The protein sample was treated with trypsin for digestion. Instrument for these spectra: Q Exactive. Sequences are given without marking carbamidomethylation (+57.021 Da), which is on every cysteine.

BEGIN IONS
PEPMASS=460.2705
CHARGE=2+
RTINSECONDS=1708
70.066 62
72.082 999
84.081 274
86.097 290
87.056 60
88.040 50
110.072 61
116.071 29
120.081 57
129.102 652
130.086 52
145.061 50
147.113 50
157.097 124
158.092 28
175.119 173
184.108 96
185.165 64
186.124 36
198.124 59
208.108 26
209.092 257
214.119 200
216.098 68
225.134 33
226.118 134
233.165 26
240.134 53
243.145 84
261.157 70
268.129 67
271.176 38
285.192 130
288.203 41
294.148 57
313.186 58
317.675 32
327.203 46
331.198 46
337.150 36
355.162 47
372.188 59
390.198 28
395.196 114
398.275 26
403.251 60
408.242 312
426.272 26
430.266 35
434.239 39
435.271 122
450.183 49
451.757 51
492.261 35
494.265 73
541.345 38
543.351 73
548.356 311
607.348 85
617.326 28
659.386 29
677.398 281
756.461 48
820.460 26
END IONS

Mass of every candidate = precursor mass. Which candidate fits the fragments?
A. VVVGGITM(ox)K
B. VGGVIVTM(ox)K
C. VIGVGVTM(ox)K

VGGVIVTM(ox)K, choice B. Matched b and y ions stand at 4 for A, 10 for B and 6 for C.

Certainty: very likely
Marked peaks: 72.082 -> V immonium, 84.081 -> K-NH3 immonium, 86.097 -> L/I immonium, 129.102 -> a2, 130.086 -> y1-NH3, 147.113 -> y1, 157.097 -> b2, 186.124 -> a3, 214.119 -> b3, 285.192 -> a4, 294.148 -> y2, 313.186 -> b4, 327.203 -> int(GGVI), 331.198 -> y3-CH4SO, 395.196 -> y3, 398.275 -> a5, 426.272 -> b5, 430.266 -> y4-CH4SO, 451.757 -> parent-NH3²⁺, 494.265 -> y4, 543.351 -> y5-CH4SO, 607.348 -> y5, 756.461 -> y8-CH4SO, 820.460 -> y8
Likely co-fragmented peptide: NKEIFLR, 2+, precursor 460.27. Ions: 175.119 -> y1, 243.145 -> b2, 288.203 -> y2, 372.188 -> b3, 435.271 -> y3, 548.356 -> y4, 677.398 -> y5